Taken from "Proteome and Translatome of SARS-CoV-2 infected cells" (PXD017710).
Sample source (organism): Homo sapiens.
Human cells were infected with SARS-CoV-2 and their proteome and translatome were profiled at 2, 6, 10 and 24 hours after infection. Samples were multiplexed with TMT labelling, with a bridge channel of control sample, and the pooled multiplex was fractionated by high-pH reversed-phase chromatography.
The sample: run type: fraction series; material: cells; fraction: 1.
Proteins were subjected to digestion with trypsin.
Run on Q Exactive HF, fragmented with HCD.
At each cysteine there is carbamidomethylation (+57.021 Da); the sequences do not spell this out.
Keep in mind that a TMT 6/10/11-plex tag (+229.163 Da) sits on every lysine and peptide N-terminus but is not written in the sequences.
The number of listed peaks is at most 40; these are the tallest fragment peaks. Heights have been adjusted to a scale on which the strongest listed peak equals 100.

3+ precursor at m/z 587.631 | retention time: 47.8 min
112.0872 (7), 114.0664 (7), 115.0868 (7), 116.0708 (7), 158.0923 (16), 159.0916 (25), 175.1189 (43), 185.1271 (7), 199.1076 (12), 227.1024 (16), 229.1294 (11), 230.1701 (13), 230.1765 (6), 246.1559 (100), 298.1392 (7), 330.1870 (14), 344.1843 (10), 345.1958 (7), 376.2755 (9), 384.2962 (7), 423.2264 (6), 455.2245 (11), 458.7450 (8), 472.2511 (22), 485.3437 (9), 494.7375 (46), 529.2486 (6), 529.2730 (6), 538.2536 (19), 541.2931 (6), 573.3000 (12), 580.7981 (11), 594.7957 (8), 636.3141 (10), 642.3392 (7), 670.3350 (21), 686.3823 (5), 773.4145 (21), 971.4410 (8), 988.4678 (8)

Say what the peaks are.
175.1189 = y1, 246.1559 = y2, 472.2511 = y4, 573.3000 = y5, 686.3823 = y6, 773.4145 = y7, 345.1958 = b1, 344.1843 = b4²⁺, 988.4678 = b6, 494.7375 = b6²⁺, 538.2536 = b7²⁺, 594.7957 = b8²⁺, 158.0923 = y1-NH3, 229.1294 = y2-NH3, 455.2245 = y4-NH3, 541.2931 = b3-NH3, 670.3350 = b4-NH3, 971.4410 = b6-NH3, 529.2486 = b7-H2O²⁺, 636.3141 = b9-H2O²⁺, 199.1076 = TP internal, 227.1024 = PE internal, 298.1392 = PEA internal, 112.0872 = immonium R-NH3, 159.0916 = immonium W, 230.1701 = whole tag

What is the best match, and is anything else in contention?
DRGEWDSLTPEAR, 0.99

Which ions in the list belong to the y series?
y1, y2, y4, y5, y6 and y7.

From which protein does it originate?
Ubiquitin conjugation factor E4 A (UBE4A, Q14139), residues 817 to 829.

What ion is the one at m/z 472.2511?
The peak at m/z 472.2511 is assigned to y4, which represents the last 4 residues (PEAR), charge 1+.